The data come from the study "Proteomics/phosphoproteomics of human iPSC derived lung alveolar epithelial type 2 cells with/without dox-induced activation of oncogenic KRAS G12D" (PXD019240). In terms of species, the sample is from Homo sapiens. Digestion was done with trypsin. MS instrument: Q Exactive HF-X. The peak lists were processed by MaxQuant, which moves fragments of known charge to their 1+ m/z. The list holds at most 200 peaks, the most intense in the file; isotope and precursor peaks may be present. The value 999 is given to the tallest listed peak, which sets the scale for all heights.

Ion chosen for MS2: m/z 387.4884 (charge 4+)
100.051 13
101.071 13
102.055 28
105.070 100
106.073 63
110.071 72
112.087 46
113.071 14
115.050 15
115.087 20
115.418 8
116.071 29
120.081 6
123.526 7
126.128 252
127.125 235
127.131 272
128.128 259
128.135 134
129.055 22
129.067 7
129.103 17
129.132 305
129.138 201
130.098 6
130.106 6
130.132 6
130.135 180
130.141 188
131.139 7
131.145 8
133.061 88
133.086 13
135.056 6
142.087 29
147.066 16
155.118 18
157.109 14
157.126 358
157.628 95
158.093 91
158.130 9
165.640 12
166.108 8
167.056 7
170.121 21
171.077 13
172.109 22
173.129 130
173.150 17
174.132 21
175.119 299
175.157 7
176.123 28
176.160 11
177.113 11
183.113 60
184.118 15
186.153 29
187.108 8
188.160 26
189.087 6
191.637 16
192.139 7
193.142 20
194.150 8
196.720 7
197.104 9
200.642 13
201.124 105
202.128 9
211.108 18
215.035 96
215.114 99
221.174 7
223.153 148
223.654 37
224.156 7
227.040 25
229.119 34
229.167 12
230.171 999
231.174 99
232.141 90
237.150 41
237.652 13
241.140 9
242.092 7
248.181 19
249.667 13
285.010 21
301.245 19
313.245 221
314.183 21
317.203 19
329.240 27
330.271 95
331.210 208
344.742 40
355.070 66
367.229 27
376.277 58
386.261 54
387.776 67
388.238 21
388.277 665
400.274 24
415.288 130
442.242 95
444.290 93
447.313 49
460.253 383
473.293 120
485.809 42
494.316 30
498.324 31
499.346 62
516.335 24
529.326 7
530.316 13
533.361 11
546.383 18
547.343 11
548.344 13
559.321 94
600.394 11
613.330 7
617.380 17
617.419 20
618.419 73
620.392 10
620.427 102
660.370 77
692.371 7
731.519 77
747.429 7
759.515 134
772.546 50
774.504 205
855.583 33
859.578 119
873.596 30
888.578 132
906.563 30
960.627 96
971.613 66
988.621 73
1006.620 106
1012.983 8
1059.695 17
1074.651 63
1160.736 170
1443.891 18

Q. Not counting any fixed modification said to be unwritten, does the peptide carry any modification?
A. Yes, it carries a TMT 6/10/11-plex tag on K2 and a TMT 6/10/11-plex tag on K4.

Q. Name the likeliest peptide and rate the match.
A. DK[TMT6plex]GK[TMT6plex]TVEVGR
ID confidence: 0.99

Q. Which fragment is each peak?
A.
| m/z | ion |
|---|---|
| 175.12 | y1 |
| 232.14 | y2 |
| 331.21 | y3 |
| 166.11 | y3(2+) |
| 460.25 | y4 |
| 559.32 | y5 |
| 660.37 | y6 |
| 1074.65 | y8 |
| 473.29 | b2 |
| 237.15 | b2(2+) |
| 530.32 | b3 |
| 444.29 | b4(2+) |
| 988.62 | b5 |
| 157.11 | y1-H2O |
| 158.09 | y1-NH3 |
| 215.11 | y2-NH3 |
| 314.18 | y3-NH3 |
| 442.24 | y4-H2O |
| 485.81 | b5-H2O(2+) |
| 960.63 | a5 |
| 498.32 | internal-GK[TMT6plex]T-H2O |
| 516.34 | internal-GK[TMT6plex]T |
| 772.55 | internal-K[TMT6plex]GK[TMT6plex] |
| 873.60 | internal-K[TMT6plex]GK[TMT6plex]T |
| 102.06 | imm(E) |
| 112.09 | imm(R-NH3) |
| 230.17 | intact tag |
| 126.13 | reporter ion |
| 127.13 | reporter ion |
| 127.13 | reporter ion |
| 128.13 | reporter ion |
| 128.14 | reporter ion |
| 129.13 | reporter ion |
| 129.14 | reporter ion |
| 130.13 | reporter ion |
| 130.14 | reporter ion |
| 130.14 | reporter ion |
| 131.14 | reporter ion |
| 131.15 | reporter ion |
| 176.12 | y1+i |
| 231.17 | intact tag+i |
| 237.65 | b2(2+)+i |

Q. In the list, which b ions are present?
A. b2, b3, b4 and b5.

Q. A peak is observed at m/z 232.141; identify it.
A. The ion observed at m/z 232.141 is y2. It represents the last 2 residues (GR), charge 1+.

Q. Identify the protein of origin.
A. Eukaryotic peptide chain release factor GTP-binding subunit ERF3B (GSPT2, Q8IYD1), residues 264 to 273; number of other genes with the same peptide: 1.